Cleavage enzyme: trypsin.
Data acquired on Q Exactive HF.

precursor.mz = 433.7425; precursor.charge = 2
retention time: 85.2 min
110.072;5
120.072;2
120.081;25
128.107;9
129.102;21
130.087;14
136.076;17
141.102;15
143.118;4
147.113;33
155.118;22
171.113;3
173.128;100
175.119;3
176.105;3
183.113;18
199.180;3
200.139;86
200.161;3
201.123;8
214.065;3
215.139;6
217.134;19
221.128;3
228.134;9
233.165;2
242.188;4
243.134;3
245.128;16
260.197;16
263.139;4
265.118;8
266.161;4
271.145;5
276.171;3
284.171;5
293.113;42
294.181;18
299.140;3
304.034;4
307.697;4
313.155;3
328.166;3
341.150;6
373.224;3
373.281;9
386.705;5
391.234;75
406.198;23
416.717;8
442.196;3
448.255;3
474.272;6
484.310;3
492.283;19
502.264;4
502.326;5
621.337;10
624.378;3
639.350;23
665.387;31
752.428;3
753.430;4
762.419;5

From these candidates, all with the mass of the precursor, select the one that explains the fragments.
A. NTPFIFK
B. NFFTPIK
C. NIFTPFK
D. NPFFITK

It is C, NIFTPFK. The number of matched b and y ions is 4 for A, 3 for B, 7 for C and 2 for D.

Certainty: 0.99
Assignments: 120.081 = immonium F, 129.102 = y1-H2O+, 130.087 = y1-NH3+, 147.113 = y1+, 200.139 = a2+, 228.134 = b2+, 276.171 = y2-H2O+, 294.181 = y2+, 373.224 = y3-H2O+, 391.234 = y3+, 474.272 = y4-H2O+, 492.283 = y4+, 621.337 = y5-H2O+, 639.350 = y5+, 752.428 = y6+